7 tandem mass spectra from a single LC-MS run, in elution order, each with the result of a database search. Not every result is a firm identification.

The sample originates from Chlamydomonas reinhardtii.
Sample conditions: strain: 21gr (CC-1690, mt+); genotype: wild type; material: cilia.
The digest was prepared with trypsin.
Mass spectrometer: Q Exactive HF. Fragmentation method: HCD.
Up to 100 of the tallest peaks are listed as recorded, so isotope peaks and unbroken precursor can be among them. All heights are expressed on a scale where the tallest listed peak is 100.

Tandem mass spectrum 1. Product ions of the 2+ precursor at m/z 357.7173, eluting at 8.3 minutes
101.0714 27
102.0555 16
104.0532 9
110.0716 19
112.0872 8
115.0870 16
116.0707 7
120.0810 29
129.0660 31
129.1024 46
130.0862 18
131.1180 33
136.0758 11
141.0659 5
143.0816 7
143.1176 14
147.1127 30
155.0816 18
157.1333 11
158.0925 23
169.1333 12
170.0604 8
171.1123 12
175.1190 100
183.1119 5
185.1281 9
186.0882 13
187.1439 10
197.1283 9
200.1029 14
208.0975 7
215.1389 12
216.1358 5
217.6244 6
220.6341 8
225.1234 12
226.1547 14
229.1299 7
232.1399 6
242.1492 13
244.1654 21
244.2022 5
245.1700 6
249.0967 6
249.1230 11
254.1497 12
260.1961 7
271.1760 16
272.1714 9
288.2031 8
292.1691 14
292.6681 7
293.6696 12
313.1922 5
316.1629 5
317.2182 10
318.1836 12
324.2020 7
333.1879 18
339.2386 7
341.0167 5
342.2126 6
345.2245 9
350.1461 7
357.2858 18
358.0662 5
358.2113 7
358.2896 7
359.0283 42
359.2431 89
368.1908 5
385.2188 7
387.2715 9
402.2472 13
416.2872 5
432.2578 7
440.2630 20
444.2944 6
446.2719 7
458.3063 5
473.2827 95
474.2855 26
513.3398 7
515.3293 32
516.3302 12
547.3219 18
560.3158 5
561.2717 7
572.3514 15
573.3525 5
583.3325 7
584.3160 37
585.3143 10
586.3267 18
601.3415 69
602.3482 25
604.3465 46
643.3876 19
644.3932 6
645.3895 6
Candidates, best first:
  AAVGAGLR (weak)
  AVAQGLR (very weak)
The evidence is split between these peptides.
Matched peaks, taking the likeliest candidate:
112.0872	imm R-NH3
115.0870	a2
143.0816	b2
158.0925	y1-NH3
175.1190	y1
186.0882	internal-GAG
242.1492	b3
271.1760	y2-NH3
288.2031	y2
345.2245	y3
473.2827	y5
474.2855	y5 13C
572.3514	y6
573.3525	y6 13C
643.3876	y7
644.3932	y7 13C

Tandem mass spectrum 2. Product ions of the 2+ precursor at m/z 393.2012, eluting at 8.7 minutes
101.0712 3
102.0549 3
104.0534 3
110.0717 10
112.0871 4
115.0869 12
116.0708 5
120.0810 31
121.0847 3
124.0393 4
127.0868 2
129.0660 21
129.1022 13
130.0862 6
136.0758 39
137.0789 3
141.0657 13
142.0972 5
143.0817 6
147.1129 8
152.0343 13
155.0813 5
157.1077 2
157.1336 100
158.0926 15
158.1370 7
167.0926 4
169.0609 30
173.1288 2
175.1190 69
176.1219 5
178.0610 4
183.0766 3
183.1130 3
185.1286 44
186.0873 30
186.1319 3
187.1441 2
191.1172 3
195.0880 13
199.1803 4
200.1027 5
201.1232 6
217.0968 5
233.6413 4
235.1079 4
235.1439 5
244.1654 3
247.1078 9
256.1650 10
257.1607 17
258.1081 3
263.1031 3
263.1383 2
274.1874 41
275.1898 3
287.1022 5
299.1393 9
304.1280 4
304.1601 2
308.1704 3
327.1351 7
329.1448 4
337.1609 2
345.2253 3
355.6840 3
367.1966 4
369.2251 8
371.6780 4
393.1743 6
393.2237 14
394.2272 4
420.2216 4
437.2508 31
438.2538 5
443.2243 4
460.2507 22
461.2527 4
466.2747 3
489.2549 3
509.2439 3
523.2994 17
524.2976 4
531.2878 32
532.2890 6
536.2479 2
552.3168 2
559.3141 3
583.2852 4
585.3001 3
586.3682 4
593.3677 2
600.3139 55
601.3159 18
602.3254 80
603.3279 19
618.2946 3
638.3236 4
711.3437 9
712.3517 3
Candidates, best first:
  FDGPPPR (strong)
Modified residues: none
Molecular formula: C36H52N10O10
Precursor mass error: +1.3 ppm
Intensity explained: 16%
Matched peaks:
112.0871	imm R-NH3
120.0810	imm F
121.0847	imm F 13C
157.1077	y1-H2O
158.0926	y1-NH3
175.1190	y1
176.1219	y1 13C
233.6413	y4^2+
235.1079	a2
263.1031	b2
369.2251	y3
466.2747	y4
523.2994	y5
524.2976	y5 13C
638.3236	y6

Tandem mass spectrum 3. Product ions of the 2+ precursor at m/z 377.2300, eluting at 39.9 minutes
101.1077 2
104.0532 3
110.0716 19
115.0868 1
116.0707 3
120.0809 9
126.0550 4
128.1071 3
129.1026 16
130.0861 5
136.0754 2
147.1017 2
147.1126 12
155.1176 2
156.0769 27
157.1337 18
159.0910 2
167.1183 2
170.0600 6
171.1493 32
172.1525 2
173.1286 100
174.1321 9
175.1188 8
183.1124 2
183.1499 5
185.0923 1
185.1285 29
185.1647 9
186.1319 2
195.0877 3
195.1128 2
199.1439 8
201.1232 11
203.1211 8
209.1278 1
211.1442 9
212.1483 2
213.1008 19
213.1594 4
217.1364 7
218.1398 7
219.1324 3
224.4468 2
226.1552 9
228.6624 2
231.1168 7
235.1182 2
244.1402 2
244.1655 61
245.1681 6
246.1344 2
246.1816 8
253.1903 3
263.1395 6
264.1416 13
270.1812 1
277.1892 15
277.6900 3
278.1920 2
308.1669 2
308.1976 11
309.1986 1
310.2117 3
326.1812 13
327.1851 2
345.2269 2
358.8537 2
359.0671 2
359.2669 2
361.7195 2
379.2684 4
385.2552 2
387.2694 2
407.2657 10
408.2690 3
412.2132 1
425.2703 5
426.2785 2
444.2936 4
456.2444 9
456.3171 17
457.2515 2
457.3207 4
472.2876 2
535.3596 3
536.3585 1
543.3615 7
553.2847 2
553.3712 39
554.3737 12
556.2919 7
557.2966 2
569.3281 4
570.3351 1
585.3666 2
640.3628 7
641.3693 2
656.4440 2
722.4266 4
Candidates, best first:
  IALPDPK (weak)
  IAIPDPK (very weak)
The sequence fits with Ile and with Leu.
Matched peaks, taking the likeliest candidate:
101.1077	imm K
129.1026	y1-H2O
130.0861	y1-NH3
147.1126	y1
157.1337	a2
167.1183	b2-H2O
185.1285	b2
186.1319	b2 13C
226.1552	y2-H2O
244.1655	y2
245.1681	y2 13C
456.2444	y4
457.2515	y4 13C
569.3281	y5
570.3351	y5 13C
640.3628	y6
641.3693	y6 13C

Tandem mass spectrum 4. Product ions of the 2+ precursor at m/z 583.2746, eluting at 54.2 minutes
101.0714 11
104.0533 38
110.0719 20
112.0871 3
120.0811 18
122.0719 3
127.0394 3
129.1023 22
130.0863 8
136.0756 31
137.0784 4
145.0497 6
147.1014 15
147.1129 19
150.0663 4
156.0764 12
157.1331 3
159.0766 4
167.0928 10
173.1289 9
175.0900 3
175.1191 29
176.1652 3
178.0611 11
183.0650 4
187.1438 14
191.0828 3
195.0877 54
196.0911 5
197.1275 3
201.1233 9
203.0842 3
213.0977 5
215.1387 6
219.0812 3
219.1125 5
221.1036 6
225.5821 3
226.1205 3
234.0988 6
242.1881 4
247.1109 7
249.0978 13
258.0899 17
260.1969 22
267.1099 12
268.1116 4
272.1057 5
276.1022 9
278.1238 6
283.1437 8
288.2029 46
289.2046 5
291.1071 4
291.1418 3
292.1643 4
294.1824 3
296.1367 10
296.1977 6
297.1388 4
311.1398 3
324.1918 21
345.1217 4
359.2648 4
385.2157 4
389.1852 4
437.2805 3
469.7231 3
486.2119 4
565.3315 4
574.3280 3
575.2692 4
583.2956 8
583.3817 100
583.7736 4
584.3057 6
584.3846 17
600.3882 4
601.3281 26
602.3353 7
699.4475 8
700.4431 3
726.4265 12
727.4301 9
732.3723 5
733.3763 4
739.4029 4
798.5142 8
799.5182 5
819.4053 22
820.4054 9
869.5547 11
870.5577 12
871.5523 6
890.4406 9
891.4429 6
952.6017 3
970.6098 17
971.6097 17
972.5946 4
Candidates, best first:
  GSMASMPTDLR (strong)
Modified residues: none
Molecular formula: C46H80N14O17S2
Precursor mass error: +6.8 ppm
Intensity explained: 24%
Taxon: Chlamydomonas reinhardtii
Matched peaks:
104.0533	imm M
112.0871	imm R-NH3
175.1191	y1
258.0899	b3-H2O
276.1022	b3
288.2029	y2
289.2046	y2 13C
292.1643	y5-H2O^2+
385.2157	y3-H2O
601.3281	y5
602.3353	y5 13C
732.3723	y6
733.3763	y6 13C
819.4053	y7
820.4054	y7 13C
890.4406	y8
891.4429	y8 13C
Probable second peptide in the scan: GHTAVVQALLR, 2+, precursor 582.85. Ions: b2 195.0877, b3 296.1367, y6 699.4475, y8 869.5547, y9 970.6098

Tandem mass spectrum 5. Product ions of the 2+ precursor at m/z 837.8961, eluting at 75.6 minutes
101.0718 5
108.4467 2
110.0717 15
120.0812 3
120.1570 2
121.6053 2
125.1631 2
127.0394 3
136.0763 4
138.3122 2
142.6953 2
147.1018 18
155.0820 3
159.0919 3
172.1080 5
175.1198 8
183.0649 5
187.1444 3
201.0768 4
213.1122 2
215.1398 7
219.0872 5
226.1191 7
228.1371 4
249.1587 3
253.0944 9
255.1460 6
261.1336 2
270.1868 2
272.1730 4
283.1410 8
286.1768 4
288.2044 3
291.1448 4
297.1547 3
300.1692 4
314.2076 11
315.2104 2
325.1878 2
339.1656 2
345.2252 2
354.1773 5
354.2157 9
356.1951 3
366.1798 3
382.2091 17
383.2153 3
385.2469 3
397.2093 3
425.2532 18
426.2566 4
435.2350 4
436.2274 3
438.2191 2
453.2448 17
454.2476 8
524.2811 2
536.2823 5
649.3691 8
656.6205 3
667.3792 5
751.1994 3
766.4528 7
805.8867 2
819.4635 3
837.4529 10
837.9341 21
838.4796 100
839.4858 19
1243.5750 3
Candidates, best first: unknown

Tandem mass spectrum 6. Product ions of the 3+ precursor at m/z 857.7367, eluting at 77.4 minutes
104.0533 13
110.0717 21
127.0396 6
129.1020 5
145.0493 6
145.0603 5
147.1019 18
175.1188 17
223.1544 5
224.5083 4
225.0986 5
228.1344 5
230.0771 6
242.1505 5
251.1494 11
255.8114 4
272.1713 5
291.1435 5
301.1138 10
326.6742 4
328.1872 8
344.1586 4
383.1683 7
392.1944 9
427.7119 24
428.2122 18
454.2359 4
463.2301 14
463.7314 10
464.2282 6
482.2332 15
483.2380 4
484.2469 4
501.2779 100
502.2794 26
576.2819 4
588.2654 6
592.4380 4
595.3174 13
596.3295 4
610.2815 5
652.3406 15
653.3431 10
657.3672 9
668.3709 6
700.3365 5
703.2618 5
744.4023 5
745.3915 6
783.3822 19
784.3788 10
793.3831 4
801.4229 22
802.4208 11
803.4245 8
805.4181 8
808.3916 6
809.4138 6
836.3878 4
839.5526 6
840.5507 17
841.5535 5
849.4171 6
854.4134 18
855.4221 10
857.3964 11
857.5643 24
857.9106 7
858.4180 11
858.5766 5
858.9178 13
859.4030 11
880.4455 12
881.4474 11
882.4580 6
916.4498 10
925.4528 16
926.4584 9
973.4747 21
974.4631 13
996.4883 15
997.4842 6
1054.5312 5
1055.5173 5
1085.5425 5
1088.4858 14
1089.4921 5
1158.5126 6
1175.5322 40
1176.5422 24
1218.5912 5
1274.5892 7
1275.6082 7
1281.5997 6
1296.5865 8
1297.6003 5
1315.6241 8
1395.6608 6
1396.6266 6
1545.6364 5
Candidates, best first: no peptide assigned

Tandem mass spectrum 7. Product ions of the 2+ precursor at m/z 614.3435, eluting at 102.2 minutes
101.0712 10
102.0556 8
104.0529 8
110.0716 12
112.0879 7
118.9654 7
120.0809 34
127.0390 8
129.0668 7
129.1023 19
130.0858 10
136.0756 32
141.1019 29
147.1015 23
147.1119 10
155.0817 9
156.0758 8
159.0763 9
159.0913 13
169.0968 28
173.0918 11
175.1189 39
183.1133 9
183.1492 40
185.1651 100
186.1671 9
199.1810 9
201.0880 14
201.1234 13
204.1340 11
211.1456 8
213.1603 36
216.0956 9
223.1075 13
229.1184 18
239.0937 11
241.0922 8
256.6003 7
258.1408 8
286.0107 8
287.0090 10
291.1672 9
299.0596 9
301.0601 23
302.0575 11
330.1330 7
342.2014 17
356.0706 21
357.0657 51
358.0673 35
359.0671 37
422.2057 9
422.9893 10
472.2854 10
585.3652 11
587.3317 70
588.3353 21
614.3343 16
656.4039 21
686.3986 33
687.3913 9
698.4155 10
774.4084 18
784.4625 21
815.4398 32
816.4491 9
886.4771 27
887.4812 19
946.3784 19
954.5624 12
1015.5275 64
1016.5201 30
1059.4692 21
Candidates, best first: no confident match